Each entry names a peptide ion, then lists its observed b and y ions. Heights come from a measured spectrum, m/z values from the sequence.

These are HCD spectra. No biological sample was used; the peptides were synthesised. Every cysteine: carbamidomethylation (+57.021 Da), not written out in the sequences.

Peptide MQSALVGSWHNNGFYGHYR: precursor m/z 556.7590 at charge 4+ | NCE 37
175.119 338 y1
238.124 194 y3 2+
260.106 567 b2
266.635 94 y4 2+
338.182 374 y2
347.138 132 b3
348.167 106 y5 2+
418.175 36 b4
422.192 85 y10 3+
475.241 249 y3
507.233 31 y8 2+
531.260 49 b5
532.263 999 y4
564.255 64 y9 2+
565.259 31 y14 3+
632.784 816 y10 2+
663.306 25 b12 2+
695.326 871 y5
725.824 147 y11 2+
769.340 92 y12 2+
797.850 673 y13 2+
842.394 221 y6
847.385 398 y14 2+
899.416 458 y7
903.927 92 y15 2+
939.445 22 y16 2+
1013.459 533 y8
1127.502 986 y9
1264.561 262 y10
1594.693 26 y13

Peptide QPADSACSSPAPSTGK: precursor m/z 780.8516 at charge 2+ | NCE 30
147.113 81 y1
204.134 172 y2
226.119 999 b2
297.156 379 b3
305.182 122 y3
392.214 83 y4
412.183 426 b4
489.267 993 y5
499.215 110 b5
560.304 52 y6
570.252 130 b6
657.357 539 y7
730.282 57 b7
744.389 276 y8
817.315 72 b8
831.421 277 y9
904.346 82 b9
991.451 330 y10
1062.488 229 y11
1072.436 227 b11
1149.521 249 y12
1264.547 277 y13
1335.584 803 y14

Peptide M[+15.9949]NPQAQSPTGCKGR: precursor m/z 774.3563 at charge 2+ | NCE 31
175.119 30 y1
232.140 60 y2
262.086 146 b2
487.197 52 b4
558.234 84 b5
643.817 999 y12 2+
686.293 44 b6
700.839 30 y13 2+
773.325 48 b7
775.388 277 y7
862.420 266 y8
990.479 182 y9
1061.516 188 y10
1189.574 72 y11
1286.627 175 y12

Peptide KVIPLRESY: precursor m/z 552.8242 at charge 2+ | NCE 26
182.081 15 y1
228.171 94 b2
269.113 6 y2
334.174 3 y5 2+
341.255 268 b3
382.701 45 y6 2+
418.771 9 b7 2+
438.307 3 b4
439.243 62 y7 2+
551.392 3 b5
554.257 9 y4
667.341 18 y5
707.493 4 b6
764.394 999 y6
836.535 3 b7
877.478 506 y7
923.567 6 b8
976.546 247 y8

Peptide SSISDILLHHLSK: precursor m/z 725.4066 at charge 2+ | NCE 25
147.113 201 y1
175.071 61 b2
234.145 542 y2
288.155 185 b3
347.229 323 y3
375.187 218 b4
484.288 723 y4
490.214 430 b5
538.317 53 y9 2+
581.833 526 y10 2+
603.298 349 b6
608.838 91 b11 2+
621.347 993 y5
638.375 494 y11 2+
652.354 338 b12 2+
681.891 89 y12 2+
734.431 719 y6
829.467 94 b8
847.515 999 y7
960.599 307 y8
966.525 402 b9
1075.626 470 y9
1103.584 170 b10
1162.658 760 y10
1216.668 420 b11

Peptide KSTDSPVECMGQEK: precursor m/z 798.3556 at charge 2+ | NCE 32
147.113 120 y1
216.134 166 b2
276.155 304 y2
432.209 534 b4
461.235 321 y4
519.241 329 b5
539.239 189 y9 2+
592.276 205 y5
715.362 385 b7
752.307 324 y6
844.405 290 b8
881.349 456 y7
1004.435 190 b9
1077.470 999 y9
1164.502 798 y10
1320.556 89 b12
1380.577 306 y12
1449.599 88 b13
1467.609 389 y13

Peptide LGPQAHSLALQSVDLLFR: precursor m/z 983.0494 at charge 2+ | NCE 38
171.113 66 b2
175.119 419 y1
268.166 80 b3
322.187 168 y2
396.224 98 b4
435.271 161 y3
467.261 115 b5
548.355 999 y4
604.320 202 b6
663.382 151 y5
691.352 168 b7
804.436 90 b8
849.470 202 y15 2+
849.483 202 y7
875.473 134 b9
977.541 303 y8
988.557 68 b10
1090.625 353 y9
1161.663 536 y10
1274.747 382 y11
1361.779 770 y12
1498.838 392 y13
1569.875 124 y14

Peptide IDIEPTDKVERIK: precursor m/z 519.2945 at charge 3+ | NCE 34
147.113 36 y1
229.118 405 b2
260.197 17 y2
322.708 5 y5 2+
342.202 26 b3
386.756 36 y6 2+
416.298 39 y3
444.269 27 y7 2+
471.245 9 b4
494.793 58 y8 2+
543.319 999 y9 2+
545.341 61 y4
568.298 2 b5
607.841 143 y10 2+
644.409 78 y5
648.843 13 b11 2+
664.383 221 y11 2+
705.385 2 b12 2+
721.896 458 y12 2+
772.504 62 y6
887.531 38 y7
912.467 1 b8
988.579 30 y8
1085.631 141 y9
1214.674 17 y10
1296.679 2 b11

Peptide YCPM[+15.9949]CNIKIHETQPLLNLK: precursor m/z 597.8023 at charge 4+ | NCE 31
147.113 142 y1
244.166 21 y4 2+
260.197 82 y2
324.101 473 b2
349.234 142 y6 2+
374.240 140 y3
487.324 150 y4
564.583 17 b13 3+
596.838 114 y10 2+
600.408 71 y5
607.673 17 y15 3+
656.685 23 y16 3+
667.296 41 b10 2+
689.036 999 y17 3+
697.461 705 y6
717.427 60 y12 2+
742.380 100 y18 3+
825.519 21 y7
911.006 143 y15 2+
926.567 129 y8
984.524 77 y16 2+
1055.609 91 y9
1192.668 21 y10

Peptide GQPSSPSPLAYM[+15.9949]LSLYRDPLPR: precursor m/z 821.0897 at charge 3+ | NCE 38
175.119 36 y1
186.087 111 b2
272.172 70 y2
283.140 7 b3
385.256 4 y3
457.204 7 b5
482.309 999 y4
558.812 4 y9 2+
597.336 10 y5
615.354 5 y10 2+
688.871 4 y11 2+
770.403 10 y12 2+
805.922 20 y13 2+
862.464 13 y14 2+
910.990 30 y15 2+
954.506 13 y16 2+
1003.032 25 y17 2+
1046.548 10 y18 2+
1090.064 9 y19 2+
1138.591 15 y20 2+

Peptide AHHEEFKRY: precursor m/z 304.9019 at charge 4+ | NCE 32
182.081 102 y1
209.103 249 b2
307.176 102 y4 2+
338.182 704 y2
346.162 209 b3
466.277 999 y3
504.749 139 y7 2+
613.346 379 y4
742.388 194 y5
871.431 233 y6